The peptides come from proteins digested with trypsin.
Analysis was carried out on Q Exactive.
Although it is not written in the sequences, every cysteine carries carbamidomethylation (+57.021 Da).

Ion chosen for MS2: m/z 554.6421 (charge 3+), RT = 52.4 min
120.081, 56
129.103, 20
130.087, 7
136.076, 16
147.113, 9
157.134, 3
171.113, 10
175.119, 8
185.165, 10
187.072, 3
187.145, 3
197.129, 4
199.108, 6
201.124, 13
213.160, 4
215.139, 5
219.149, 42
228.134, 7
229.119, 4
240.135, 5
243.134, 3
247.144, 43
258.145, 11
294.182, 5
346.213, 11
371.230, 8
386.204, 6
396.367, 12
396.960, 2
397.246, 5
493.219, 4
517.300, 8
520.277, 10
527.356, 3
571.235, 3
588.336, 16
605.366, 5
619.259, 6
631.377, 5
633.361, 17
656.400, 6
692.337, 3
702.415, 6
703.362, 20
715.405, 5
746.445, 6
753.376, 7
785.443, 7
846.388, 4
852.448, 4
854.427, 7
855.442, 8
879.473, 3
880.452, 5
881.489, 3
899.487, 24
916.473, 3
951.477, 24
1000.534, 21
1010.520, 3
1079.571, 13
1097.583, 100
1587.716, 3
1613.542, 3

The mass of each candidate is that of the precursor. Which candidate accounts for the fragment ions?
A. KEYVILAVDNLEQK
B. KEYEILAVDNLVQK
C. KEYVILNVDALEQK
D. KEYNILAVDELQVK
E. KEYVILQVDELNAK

C, sequence KEYVILNVDALEQK. Matches among the b and y ions: 7 for A, 2 for B, 9 for C, 2 for D and 6 for E.

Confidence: 0.99
Peak assignments:
m/z 147.11: y1
m/z 517.30: y4
m/z 588.34: y5
m/z 703.36: y6
m/z 916.47: y8
m/z 258.15: b2
m/z 520.28: b4
m/z 633.36: b5
m/z 746.45: b6
m/z 129.10: y1-18
m/z 130.09: y1-17
m/z 386.20: y3-18
m/z 240.14: b2-18
m/z 605.37: a5
m/z 136.08: imm Y